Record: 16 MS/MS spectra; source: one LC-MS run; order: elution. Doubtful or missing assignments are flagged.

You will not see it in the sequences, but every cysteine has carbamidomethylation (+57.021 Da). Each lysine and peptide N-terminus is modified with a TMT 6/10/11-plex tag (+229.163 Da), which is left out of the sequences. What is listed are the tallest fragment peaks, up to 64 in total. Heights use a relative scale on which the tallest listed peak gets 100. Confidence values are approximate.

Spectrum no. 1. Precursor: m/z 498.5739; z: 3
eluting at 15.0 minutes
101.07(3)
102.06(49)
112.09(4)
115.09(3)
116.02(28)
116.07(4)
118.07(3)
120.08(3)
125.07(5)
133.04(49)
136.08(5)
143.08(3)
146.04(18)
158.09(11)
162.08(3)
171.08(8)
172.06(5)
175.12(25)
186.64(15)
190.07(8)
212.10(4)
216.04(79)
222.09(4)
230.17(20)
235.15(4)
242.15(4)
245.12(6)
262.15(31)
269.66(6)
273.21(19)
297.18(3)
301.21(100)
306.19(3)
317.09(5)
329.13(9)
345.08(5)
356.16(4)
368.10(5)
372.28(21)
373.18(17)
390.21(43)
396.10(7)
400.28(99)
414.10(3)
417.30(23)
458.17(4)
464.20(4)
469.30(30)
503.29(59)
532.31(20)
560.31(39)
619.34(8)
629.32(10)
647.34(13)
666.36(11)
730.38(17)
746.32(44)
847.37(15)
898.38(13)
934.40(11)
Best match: AVCSTY(ph)LQSR (98%)
Calculated monoisotopic mass: 1492.6948 Da
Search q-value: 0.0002
Observed mass: 1492.700 Da
Peak labels:
101.07(3) "imm Q"
102.06(49) "n/a"
112.09(4) "imm R-NH3"
115.09(3) "n/a"
116.02(28) "n/a"
116.07(4) "n/a"
118.07(3) "n/a"
120.08(3) "n/a"
125.07(5) "n/a"
133.04(49) "imm C(cam)"
136.08(5) "imm Y"
143.08(3) "n/a"
146.04(18) "n/a"
158.09(11) "y1-NH3"
162.08(3) "n/a"
171.08(8) "n/a"
172.06(5) "n/a"
175.12(25) "y1"
186.64(15) "n/a"
190.07(8) "n/a"
212.10(4) "n/a"
216.04(79) "imm Y(ph)"
222.09(4) "n/a"
230.17(20) "whole tag"
235.15(4) "n/a"
242.15(4) "LQ internal"
245.12(6) "y2-NH3"
262.15(31) "y2"
269.66(6) "n/a"
273.21(19) "a1"
297.18(3) "n/a"
301.21(100) "b1"
306.19(3) "n/a"
317.09(5) "TY(ph)-CO internal"
329.13(9) "n/a"
345.08(5) "TY(ph) internal"
356.16(4) "n/a"
368.10(5) "n/a"
372.28(21) "a2"
373.18(17) "y3-NH3"
390.21(43) "y3"
396.10(7) "n/a"
400.28(99) "b2"
414.10(3) "n/a"
417.30(23) "n/a"
458.17(4) "TY(ph)L internal"
464.20(4) "n/a"
469.30(30) "n/a"
503.29(59) "y4"
532.31(20) "a3"
560.31(39) "b3"
619.34(8) "a4"
629.32(10) "b4-H2O"
647.34(13) "b4"
666.36(11) "n/a"
730.38(17) "b5-H2O"
746.32(44) "y5"
847.37(15) "y6"
898.38(13) "n/a"
934.40(11) "y7"

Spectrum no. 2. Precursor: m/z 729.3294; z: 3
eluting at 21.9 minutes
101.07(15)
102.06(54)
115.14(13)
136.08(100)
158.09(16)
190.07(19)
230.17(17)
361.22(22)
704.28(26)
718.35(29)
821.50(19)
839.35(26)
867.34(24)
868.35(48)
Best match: Y(ph)SSGYSSAEQVNQDVSR (75%) or YSSGY(ph)SSAEQVNQDVSR (5%)
Organism: Homo sapiens
Observed mass: 2184.966 Da
Peak labels (top candidate):
101.07(15) "imm Q"
102.06(54) "imm E"
115.14(13) "n/a"
136.08(100) "imm Y"
158.09(16) "y1-NH3"
190.07(19) "n/a"
230.17(17) "whole tag"
361.22(22) "y3"
704.28(26) "b4"
718.35(29) "y6"
821.50(19) "n/a"
839.35(26) "a5"
867.34(24) "b5"
868.35(48) "n/a"

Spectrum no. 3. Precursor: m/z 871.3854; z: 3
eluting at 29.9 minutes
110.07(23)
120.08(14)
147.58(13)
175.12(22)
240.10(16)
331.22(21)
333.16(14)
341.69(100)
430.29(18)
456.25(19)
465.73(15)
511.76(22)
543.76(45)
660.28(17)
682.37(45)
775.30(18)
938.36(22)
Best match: TVHDM(ox)EQFGQQQYDIY(ph)ER (90%)
Calculated monoisotopic mass: 2611.1253 Da
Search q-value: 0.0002
Organism: Homo sapiens
Observed mass: 2611.134 Da
Peak labels:
110.07(23) "imm H"
120.08(14) "imm F"
147.58(13) "n/a"
175.12(22) "y1"
240.10(16) "n/a"
331.22(21) "b1"
333.16(14) "QFG internal"
341.69(100) "b4++"
430.29(18) "b2"
456.25(19) "n/a"
465.73(15) "n/a"
511.76(22) "n/a"
543.76(45) "b7++"
660.28(17) "y4"
682.37(45) "b4"
775.30(18) "y5"
938.36(22) "y6"

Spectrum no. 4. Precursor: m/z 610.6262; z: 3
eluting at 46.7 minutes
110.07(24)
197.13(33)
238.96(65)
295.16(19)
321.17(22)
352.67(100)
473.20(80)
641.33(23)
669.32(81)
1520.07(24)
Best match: Y(ph)PVIQTDDERER (90%)
Calculated monoisotopic mass: 1828.8559 Da
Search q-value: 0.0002
Organism: Homo sapiens
Observed mass: 1828.857 Da
Peak labels:
110.07(24) "n/a"
197.13(33) "PV internal"
238.96(65) "n/a"
295.16(19) "y4++"
321.17(22) "n/a"
352.67(100) "y5++"
473.20(80) "b1"
641.33(23) "a3"
669.32(81) "b3"
1520.07(24) "n/a"

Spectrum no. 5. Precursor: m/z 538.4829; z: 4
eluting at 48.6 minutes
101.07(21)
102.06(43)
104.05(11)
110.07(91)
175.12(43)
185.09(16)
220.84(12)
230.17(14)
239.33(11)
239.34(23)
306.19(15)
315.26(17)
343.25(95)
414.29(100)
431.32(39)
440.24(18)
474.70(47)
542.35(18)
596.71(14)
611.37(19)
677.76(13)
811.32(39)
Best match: LAQS(ph)AEMYHY(ph)QHQR (75%) or LAQSAEMY(ph)HY(ph)QHQR (25%)
Organism: Homo sapiens
Observed mass: 2149.902 Da
Peak labels (top candidate):
101.07(21) "imm Q"
102.06(43) "imm E"
104.05(11) "imm M"
110.07(91) "imm H"
175.12(43) "y1"
185.09(16) "n/a"
220.84(12) "n/a"
230.17(14) "whole tag"
239.33(11) "n/a"
239.34(23) "n/a"
306.19(15) "n/a"
315.26(17) "a1"
343.25(95) "b1"
414.29(100) "b2"
431.32(39) "n/a"
440.24(18) "y3"
474.70(47) "y6++"
542.35(18) "b3"
596.71(14) "n/a"
611.37(19) "b4-H3PO4"
677.76(13) "n/a"
811.32(39) "y5"

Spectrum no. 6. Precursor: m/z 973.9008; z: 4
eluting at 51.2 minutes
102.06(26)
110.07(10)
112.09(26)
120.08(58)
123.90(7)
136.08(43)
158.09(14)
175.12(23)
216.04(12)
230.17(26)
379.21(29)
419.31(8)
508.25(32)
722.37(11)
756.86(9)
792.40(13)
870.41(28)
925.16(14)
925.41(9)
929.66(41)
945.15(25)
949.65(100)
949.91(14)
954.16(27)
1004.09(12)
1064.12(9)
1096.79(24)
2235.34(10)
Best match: TGYGGGFNERENVEY(ph)IEREESDGEY(ph)DEFGR (35%) or TGYGGGFNERENVEYIEREES(ph)DGEY(ph)DEFGR (10%) or TGYGGGFNERENVEY(ph)IEREES(ph)DGEYDEFGR (10%)
Observed mass: 3891.574 Da
Peak labels (top candidate):
102.06(26) "imm E"
110.07(10) "n/a"
112.09(26) "imm R-NH3"
120.08(58) "imm F"
123.90(7) "n/a"
136.08(43) "imm Y"
158.09(14) "y1-NH3"
175.12(23) "y1"
216.04(12) "imm Y(ph)"
230.17(26) "whole tag"
379.21(29) "y3"
419.31(8) "n/a"
508.25(32) "y4"
722.37(11) "b6"
756.86(9) "n/a"
792.40(13) "n/a"
870.41(28) "b14++"
925.16(14) "n/a"
925.41(9) "n/a"
929.66(41) "n/a"
945.15(25) "n/a"
949.65(100) "n/a"
949.91(14) "n/a"
954.16(27) "n/a"
1004.09(12) "n/a"
1064.12(9) "n/a"
1096.79(24) "n/a"
2235.34(10) "n/a"

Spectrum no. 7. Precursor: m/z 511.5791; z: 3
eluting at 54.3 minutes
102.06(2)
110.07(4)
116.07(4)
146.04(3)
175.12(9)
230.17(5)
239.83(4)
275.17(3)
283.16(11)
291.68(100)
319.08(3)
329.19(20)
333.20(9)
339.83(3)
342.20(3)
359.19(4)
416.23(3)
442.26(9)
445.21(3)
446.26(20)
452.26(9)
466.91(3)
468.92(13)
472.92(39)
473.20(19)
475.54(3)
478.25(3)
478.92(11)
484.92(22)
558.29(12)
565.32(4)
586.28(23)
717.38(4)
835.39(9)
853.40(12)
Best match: Y(ph)LPST(ph)PRPGR (90%) or Y(ph)LPS(ph)TPRPGR (10%)
Calculated monoisotopic mass: 1531.7152 Da
Organism: Homo sapiens
Observed mass: 1531.715 Da
Peak labels (top candidate):
102.06(2) "n/a"
110.07(4) "n/a"
116.07(4) "n/a"
146.04(3) "n/a"
175.12(9) "y1"
230.17(5) "whole tag"
239.83(4) "n/a"
275.17(3) "n/a"
283.16(11) "y5-NH3++"
291.68(100) "y5++"
319.08(3) "n/a"
329.19(20) "y3"
333.20(9) "y6-H3PO4++"
339.83(3) "n/a"
342.20(3) "n/a"
359.19(4) "n/a"
416.23(3) "n/a"
442.26(9) "n/a"
445.21(3) "a1"
446.26(20) "n/a"
452.26(9) "n/a"
466.91(3) "n/a"
468.92(13) "n/a"
472.92(39) "n/a"
473.20(19) "b1"
475.54(3) "n/a"
478.25(3) "n/a"
478.92(11) "precursor-H3PO4+++"
484.92(22) "n/a"
558.29(12) "a2"
565.32(4) "y5-NH3"
586.28(23) "b2"
717.38(4) "n/a"
835.39(9) "n/a"
853.40(12) "b5-H3PO4"

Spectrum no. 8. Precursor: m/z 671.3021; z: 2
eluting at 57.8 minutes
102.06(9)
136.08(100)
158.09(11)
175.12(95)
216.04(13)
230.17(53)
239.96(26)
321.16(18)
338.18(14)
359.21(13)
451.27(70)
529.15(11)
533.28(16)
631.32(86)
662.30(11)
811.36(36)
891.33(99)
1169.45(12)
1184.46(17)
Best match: ESSY(ph)DIYR (98%)
Calculated monoisotopic mass: 1340.5853 Da
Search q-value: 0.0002
Organism: Homo sapiens
Observed mass: 1340.590 Da
Peak labels:
102.06(9) "imm E"
136.08(100) "imm Y"
158.09(11) "y1-NH3"
175.12(95) "y1"
216.04(13) "imm Y(ph)"
230.17(53) "whole tag"
239.96(26) "n/a"
321.16(18) "y2-NH3"
338.18(14) "y2"
359.21(13) "b1"
451.27(70) "y3"
529.15(11) "n/a"
533.28(16) "b3"
631.32(86) "n/a"
662.30(11) "precursor-H2O++"
811.36(36) "n/a"
891.33(99) "b5"
1169.45(12) "n/a"
1184.46(17) "n/a"

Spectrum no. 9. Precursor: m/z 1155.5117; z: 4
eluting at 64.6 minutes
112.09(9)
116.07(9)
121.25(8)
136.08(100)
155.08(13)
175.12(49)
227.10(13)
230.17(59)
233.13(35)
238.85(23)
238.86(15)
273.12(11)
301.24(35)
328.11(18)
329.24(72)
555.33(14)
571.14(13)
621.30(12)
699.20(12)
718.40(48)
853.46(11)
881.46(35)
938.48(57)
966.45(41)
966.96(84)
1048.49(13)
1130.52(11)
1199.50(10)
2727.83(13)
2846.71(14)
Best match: VPEYYGPYSSQYPDDY(ph)QYYPPGVRPESICSMPAYDR (20%) or VPEYYGPYSSQYPDDYQYY(ph)PPGVRPESICSMPAYDR (15%) or VPEYYGPYSSQY(ph)PDDYQYYPPGVRPESICSMPAYDR (15%) or VPEYYGPY(ph)SSQYPDDYQYYPPGVRPESICSMPAYDR (15%)
Observed mass: 4618.018 Da
Peak labels (top candidate):
112.09(9) "imm R-NH3"
116.07(9) "n/a"
121.25(8) "n/a"
136.08(100) "imm Y"
155.08(13) "GP internal"
175.12(49) "y1"
227.10(13) "PE internal"
230.17(59) "whole tag"
233.13(35) "n/a"
238.85(23) "n/a"
238.86(15) "n/a"
273.12(11) "y2-NH3"
301.24(35) "a1"
328.11(18) "PDD internal"
329.24(72) "b1"
555.33(14) "b3"
571.14(13) "PDDY(ph) internal"
621.30(12) "y5"
699.20(12) "PDDY(ph)Q internal"
718.40(48) "b4"
853.46(11) "a5"
881.46(35) "b5"
938.48(57) "b6"
966.45(41) "y17++"
966.96(84) "y17++ M+1"
1048.49(13) "n/a"
1130.52(11) "n/a"
1199.50(10) "y10"
2727.83(13) "n/a"
2846.71(14) "n/a"

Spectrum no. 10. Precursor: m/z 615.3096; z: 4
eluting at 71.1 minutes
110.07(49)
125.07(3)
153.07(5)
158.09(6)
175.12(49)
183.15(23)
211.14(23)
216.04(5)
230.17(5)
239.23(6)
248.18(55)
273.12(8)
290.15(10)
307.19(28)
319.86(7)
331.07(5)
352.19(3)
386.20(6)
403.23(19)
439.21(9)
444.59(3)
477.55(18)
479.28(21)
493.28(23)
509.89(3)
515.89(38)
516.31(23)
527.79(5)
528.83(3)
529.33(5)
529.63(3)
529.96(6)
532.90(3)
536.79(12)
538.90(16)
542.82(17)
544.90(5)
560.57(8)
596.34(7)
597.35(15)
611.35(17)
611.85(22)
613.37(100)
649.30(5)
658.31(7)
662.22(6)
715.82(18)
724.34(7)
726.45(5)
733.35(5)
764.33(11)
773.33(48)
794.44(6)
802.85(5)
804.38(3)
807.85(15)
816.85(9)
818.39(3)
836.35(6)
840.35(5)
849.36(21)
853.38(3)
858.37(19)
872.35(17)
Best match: DKASFRNY(ph)TS(ph)GPLLDR (40%) or DKASFRNY(ph)T(ph)SGPLLDR (20%) or DKAS(ph)FRNY(ph)TSGPLLDR (10%) or DKASFRNYT(ph)S(ph)GPLLDR (10%)
Organism: Homo sapiens
Observed mass: 2457.209 Da
Peak labels (top candidate):
110.07(49) "n/a"
125.07(3) "n/a"
153.07(5) "n/a"
158.09(6) "y1-NH3"
175.12(49) "y1"
183.15(23) "n/a"
211.14(23) "n/a"
216.04(5) "imm Y(ph)"
230.17(5) "whole tag"
239.23(6) "n/a"
248.18(55) "n/a"
273.12(8) "y2-NH3"
290.15(10) "y2"
307.19(28) "y5++"
319.86(7) "n/a"
331.07(5) "n/a"
352.19(3) "n/a"
386.20(6) "y3-NH3"
403.23(19) "y3"
439.21(9) "n/a"
444.59(3) "n/a"
477.55(18) "n/a"
479.28(21) "n/a"
493.28(23) "n/a"
509.89(3) "n/a"
515.89(38) "n/a"
516.31(23) "y4"
527.79(5) "n/a"
528.83(3) "n/a"
529.33(5) "n/a"
529.63(3) "n/a"
529.96(6) "n/a"
532.90(3) "n/a"
536.79(12) "n/a"
538.90(16) "n/a"
542.82(17) "n/a"
544.90(5) "n/a"
560.57(8) "n/a"
596.34(7) "y5-NH3"
597.35(15) "n/a"
611.35(17) "n/a"
611.85(22) "n/a"
613.37(100) "y5"
649.30(5) "n/a"
658.31(7) "n/a"
662.22(6) "n/a"
715.82(18) "n/a"
724.34(7) "n/a"
726.45(5) "n/a"
733.35(5) "n/a"
764.33(11) "n/a"
773.33(48) "n/a"
794.44(6) "n/a"
802.85(5) "n/a"
804.38(3) "n/a"
807.85(15) "n/a"
816.85(9) "n/a"
818.39(3) "n/a"
836.35(6) "n/a"
840.35(5) "n/a"
849.36(21) "n/a"
853.38(3) "n/a"
858.37(19) "n/a"
872.35(17) "n/a"

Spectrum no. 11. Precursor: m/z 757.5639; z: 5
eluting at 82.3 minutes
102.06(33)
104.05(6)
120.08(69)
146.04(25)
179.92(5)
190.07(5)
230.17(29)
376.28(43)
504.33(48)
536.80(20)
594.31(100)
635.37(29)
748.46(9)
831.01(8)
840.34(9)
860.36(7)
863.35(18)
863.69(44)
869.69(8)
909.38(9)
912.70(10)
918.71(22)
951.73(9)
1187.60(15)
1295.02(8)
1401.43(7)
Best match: IRLDETDDPDDY(ph)GDRESGCSFVLALMQK (50%) or IRLDETDDPDDYGDRES(ph)GCSFVLALMQK (20%) or IRLDETDDPDDYGDRESGCS(ph)FVLALMQK (20%)
Organism: Homo sapiens
Observed mass: 3782.783 Da
Peak labels (top candidate):
102.06(33) "imm E"
104.05(6) "imm M"
120.08(69) "imm F"
146.04(25) "n/a"
179.92(5) "n/a"
190.07(5) "n/a"
230.17(29) "whole tag"
376.28(43) "y1"
504.33(48) "y2"
536.80(20) "b7++"
594.31(100) "b8++"
635.37(29) "y3"
748.46(9) "y4"
831.01(8) "n/a"
840.34(9) "b19+++"
860.36(7) "n/a"
863.35(18) "n/a"
863.69(44) "n/a"
869.69(8) "n/a"
909.38(9) "n/a"
912.70(10) "n/a"
918.71(22) "n/a"
951.73(9) "n/a"
1187.60(15) "b8"
1295.02(8) "b20-NH3++"
1401.43(7) "n/a"

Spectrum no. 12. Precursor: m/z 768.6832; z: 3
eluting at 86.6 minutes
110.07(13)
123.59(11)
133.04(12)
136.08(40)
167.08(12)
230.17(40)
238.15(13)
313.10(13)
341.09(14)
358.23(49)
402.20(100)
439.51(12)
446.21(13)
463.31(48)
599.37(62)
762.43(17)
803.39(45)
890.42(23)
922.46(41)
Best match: QLQYCPS(ph)VESPY(ph)SK (75%) or QLQYCPSVES(ph)PY(ph)SK (20%)
Organism: Homo sapiens
Observed mass: 2303.028 Da
Peak labels (top candidate):
110.07(13) "n/a"
123.59(11) "n/a"
133.04(12) "imm C(cam)"
136.08(40) "imm Y"
167.08(12) "n/a"
230.17(40) "whole tag"
238.15(13) "n/a"
313.10(13) "PY(ph)-CO internal"
341.09(14) "PY(ph) internal"
358.23(49) "b1"
402.20(100) "y4++"
439.51(12) "n/a"
446.21(13) "n/a"
463.31(48) "y2"
599.37(62) "b3"
762.43(17) "b4"
803.39(45) "y4"
890.42(23) "y5"
922.46(41) "b5"

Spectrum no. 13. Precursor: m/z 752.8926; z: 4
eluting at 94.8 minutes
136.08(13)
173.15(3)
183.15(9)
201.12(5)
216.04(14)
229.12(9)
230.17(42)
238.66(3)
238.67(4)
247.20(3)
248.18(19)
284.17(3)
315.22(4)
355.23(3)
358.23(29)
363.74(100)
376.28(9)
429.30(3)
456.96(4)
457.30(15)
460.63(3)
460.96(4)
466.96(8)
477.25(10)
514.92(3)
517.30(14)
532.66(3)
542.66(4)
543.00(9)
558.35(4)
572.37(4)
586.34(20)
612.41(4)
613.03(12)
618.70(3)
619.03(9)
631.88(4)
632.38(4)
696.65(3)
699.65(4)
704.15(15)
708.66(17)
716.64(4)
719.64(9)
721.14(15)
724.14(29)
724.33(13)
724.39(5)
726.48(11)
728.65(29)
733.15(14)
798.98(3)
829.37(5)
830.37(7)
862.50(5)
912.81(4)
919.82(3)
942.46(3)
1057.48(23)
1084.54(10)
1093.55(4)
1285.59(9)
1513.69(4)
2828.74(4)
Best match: QVEY(ph)LDLDLDSGKST(ph)PPRK (55%) or QVEY(ph)LDLDLDS(ph)GKSTPPRK (30%) or QVEY(ph)LDLDLDSGKS(ph)TPPRK (15%)
Organism: Homo sapiens
Observed mass: 3007.541 Da
Peak labels (top candidate):
136.08(13) "imm Y"
173.15(3) "n/a"
183.15(9) "n/a"
201.12(5) "n/a"
216.04(14) "imm Y(ph)"
229.12(9) "n/a"
230.17(42) "whole tag"
238.66(3) "n/a"
238.67(4) "n/a"
247.20(3) "n/a"
248.18(19) "n/a"
284.17(3) "n/a"
315.22(4) "y3++"
355.23(3) "y4-NH3++"
358.23(29) "b1"
363.74(100) "y4++"
376.28(9) "y1"
429.30(3) "a2"
456.96(4) "n/a"
457.30(15) "b2"
460.63(3) "n/a"
460.96(4) "n/a"
466.96(8) "n/a"
477.25(10) "n/a"
514.92(3) "n/a"
517.30(14) "n/a"
532.66(3) "n/a"
542.66(4) "n/a"
543.00(9) "n/a"
558.35(4) "a3"
572.37(4) "n/a"
586.34(20) "b3"
612.41(4) "y3-NH3"
613.03(12) "n/a"
618.70(3) "n/a"
619.03(9) "n/a"
631.88(4) "n/a"
632.38(4) "n/a"
696.65(3) "n/a"
699.65(4) "n/a"
704.15(15) "n/a"
708.66(17) "n/a"
716.64(4) "n/a"
719.64(9) "n/a"
721.14(15) "n/a"
724.14(29) "n/a"
724.33(13) "n/a"
724.39(5) "n/a"
726.48(11) "y4"
728.65(29) "n/a"
733.15(14) "n/a"
798.98(3) "n/a"
829.37(5) "b4"
830.37(7) "n/a"
862.50(5) "n/a"
912.81(4) "n/a"
919.82(3) "n/a"
942.46(3) "b5"
1057.48(23) "b6"
1084.54(10) "n/a"
1093.55(4) "n/a"
1285.59(9) "b8"
1513.69(4) "b10"
2828.74(4) "n/a"

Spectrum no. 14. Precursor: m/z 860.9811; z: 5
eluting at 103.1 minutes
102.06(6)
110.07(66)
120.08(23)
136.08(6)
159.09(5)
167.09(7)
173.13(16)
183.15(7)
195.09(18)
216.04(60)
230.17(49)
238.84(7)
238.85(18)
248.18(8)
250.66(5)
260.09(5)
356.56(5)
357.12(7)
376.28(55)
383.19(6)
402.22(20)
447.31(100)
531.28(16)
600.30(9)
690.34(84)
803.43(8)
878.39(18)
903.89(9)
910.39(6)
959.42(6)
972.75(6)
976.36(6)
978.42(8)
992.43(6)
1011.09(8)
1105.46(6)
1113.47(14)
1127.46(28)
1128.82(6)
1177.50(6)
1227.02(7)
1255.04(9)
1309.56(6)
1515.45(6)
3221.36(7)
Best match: WDS(ph)YDNFSGHRDDGMEEVVGHTQGPLDGSLY(ph)AK (90%)
Calculated monoisotopic mass: 4299.8652 Da
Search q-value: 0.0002
Organism: Homo sapiens
Observed mass: 4299.869 Da
Peak labels:
102.06(6) "imm E"
110.07(66) "imm H"
120.08(23) "imm F"
136.08(6) "imm Y"
159.09(5) "imm W"
167.09(7) "GH-CO internal"
173.13(16) "n/a"
183.15(7) "n/a"
195.09(18) "GH internal"
216.04(60) "imm Y(ph)"
230.17(49) "whole tag"
238.84(7) "n/a"
238.85(18) "n/a"
248.18(8) "n/a"
250.66(5) "n/a"
260.09(5) "DGS internal"
356.56(5) "n/a"
357.12(7) "LY(ph) internal"
376.28(55) "y1"
383.19(6) "GPLD internal"
402.22(20) "y4++"
447.31(100) "y2"
531.28(16) "b2"
600.30(9) "b3-H3PO4"
690.34(84) "y3"
803.43(8) "y4"
878.39(18) "b5-H3PO4"
903.89(9) "b13-H3PO4++"
910.39(6) "n/a"
959.42(6) "n/a"
972.75(6) "n/a"
976.36(6) "b5"
978.42(8) "n/a"
992.43(6) "b6-H3PO4"
1011.09(8) "n/a"
1105.46(6) "n/a"
1113.47(14) "n/a"
1127.46(28) "n/a"
1128.82(6) "n/a"
1177.50(6) "n/a"
1227.02(7) "n/a"
1255.04(9) "n/a"
1309.56(6) "n/a"
1515.45(6) "n/a"
3221.36(7) "b26-H2O"

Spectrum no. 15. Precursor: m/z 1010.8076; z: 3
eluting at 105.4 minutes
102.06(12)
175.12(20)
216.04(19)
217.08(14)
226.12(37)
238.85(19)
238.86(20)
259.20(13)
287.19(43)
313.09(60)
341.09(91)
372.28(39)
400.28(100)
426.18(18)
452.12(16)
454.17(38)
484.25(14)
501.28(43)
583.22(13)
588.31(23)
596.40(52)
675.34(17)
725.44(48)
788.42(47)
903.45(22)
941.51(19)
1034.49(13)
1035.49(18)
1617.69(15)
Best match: GIPVETDSEEQPY(ph)LEMDLSSPQTR (55%) or GIPVETDS(ph)EEQPYLEMDLSSPQTR (40%)
Organism: Homo sapiens
Observed mass: 3029.401 Da
Peak labels (top candidate):
102.06(12) "imm E"
175.12(20) "y1"
216.04(19) "imm Y(ph)"
217.08(14) "TD internal"
226.12(37) "QP internal"
238.85(19) "n/a"
238.86(20) "n/a"
259.20(13) "a1"
287.19(43) "b1"
313.09(60) "PY(ph)-CO internal"
341.09(91) "PY(ph) internal"
372.28(39) "a2"
400.28(100) "b2"
426.18(18) "n/a"
452.12(16) "n/a"
454.17(38) "PY(ph)L internal"
484.25(14) "y4-NH3"
501.28(43) "y4"
583.22(13) "PY(ph)LE internal"
588.31(23) "y5"
596.40(52) "b4"
675.34(17) "y6"
725.44(48) "b5"
788.42(47) "y7"
903.45(22) "y8"
941.51(19) "b7"
1034.49(13) "y9"
1035.49(18) "n/a"
1617.69(15) "n/a"

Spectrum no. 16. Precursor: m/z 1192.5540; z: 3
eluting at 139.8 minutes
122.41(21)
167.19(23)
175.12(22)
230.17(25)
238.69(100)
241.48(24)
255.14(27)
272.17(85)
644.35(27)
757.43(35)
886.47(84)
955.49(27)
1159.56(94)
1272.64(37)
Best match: VAEDLESEGLMAEEVQAVQQQEVY(ph)GMMPR (90%)
Calculated monoisotopic mass: 3574.6234 Da
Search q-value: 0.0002
Organism: Homo sapiens
Observed mass: 3574.640 Da
Peak labels:
122.41(21) "n/a"
167.19(23) "n/a"
175.12(22) "y1"
230.17(25) "whole tag"
238.69(100) "n/a"
241.48(24) "n/a"
255.14(27) "y2-NH3"
272.17(85) "y2"
644.35(27) "b4"
757.43(35) "b5"
886.47(84) "b6"
955.49(27) "b7-H2O"
1159.56(94) "b9"
1272.64(37) "b10"

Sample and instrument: The material is from Homo sapiens. The study examines tyrosine kinase signaling networks downstream of HER2 inhibition in HER2-positive breast cancer cells, using a HER2-targeting DARPin, to look for a common adaptive response program. Phosphotyrosine peptides were enriched and quantified label-free by LC-MS. Tryptic digestion, phosphotyrosine immunoprecipitation followed by IMAC enrichment; label-free LC-MS/MS on a Q Exactive. Recorded for this sample: material: epithelial cells; health: HER2-positive breast cancer; extract: phosphotyrosine immunoprecipitation and IMAC phosphopeptide enrichment. Digestion protease: trypsin. How were the spectra acquired? On Q Exactive, using HCD.